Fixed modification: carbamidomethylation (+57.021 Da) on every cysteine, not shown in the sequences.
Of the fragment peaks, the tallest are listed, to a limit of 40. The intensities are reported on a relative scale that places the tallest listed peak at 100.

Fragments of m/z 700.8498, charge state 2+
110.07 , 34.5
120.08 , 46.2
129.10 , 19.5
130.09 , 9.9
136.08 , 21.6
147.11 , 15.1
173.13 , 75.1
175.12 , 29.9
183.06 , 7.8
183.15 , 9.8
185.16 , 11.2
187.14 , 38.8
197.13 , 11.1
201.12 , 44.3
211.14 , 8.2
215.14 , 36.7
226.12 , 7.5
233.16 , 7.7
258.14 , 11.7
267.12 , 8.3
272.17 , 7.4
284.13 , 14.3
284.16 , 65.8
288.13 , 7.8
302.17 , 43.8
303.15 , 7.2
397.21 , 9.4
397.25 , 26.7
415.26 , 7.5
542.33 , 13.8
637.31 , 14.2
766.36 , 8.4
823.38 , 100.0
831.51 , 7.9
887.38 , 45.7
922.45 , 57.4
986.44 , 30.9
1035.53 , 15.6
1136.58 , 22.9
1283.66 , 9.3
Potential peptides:
1) SITLVGEM(+15.99)MFTR (confidence 45%)
2) SITLVGEMM(+15.99)FTR (confidence 40%)
What each peak is (top candidate): 120.08 -> imm F, 173.13 -> a2, 175.12 -> y1, 187.14 -> internal IT-CO, 197.13 -> internal IT-H2O, 201.12 -> b2, 215.14 -> internal IT, 284.16 -> b3-H2O, 302.17 -> b3, 415.26 -> b4, 637.31 -> y5-CH4SO, 766.36 -> y6-CH4SO, 823.38 -> y7-CH4SO, 887.38 -> y7, 922.45 -> y8-CH4SO, 986.44 -> y8, 1035.53 -> y9-CH4SO, 1136.58 -> y10-CH4SO

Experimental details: Species in the dataset: Spodoptera frugiperda and Trichoplusia ni. The sample: strain: Sf21; material: cells; extract: tryptic peptides, high pH reversed-phase prefractionated; method: MaxQuant Andromeda peak list, HCD FTMS. The protease used was trypsin. Peaks come from MaxQuant's processed lists, in which most multiply charged fragments are given as 1+.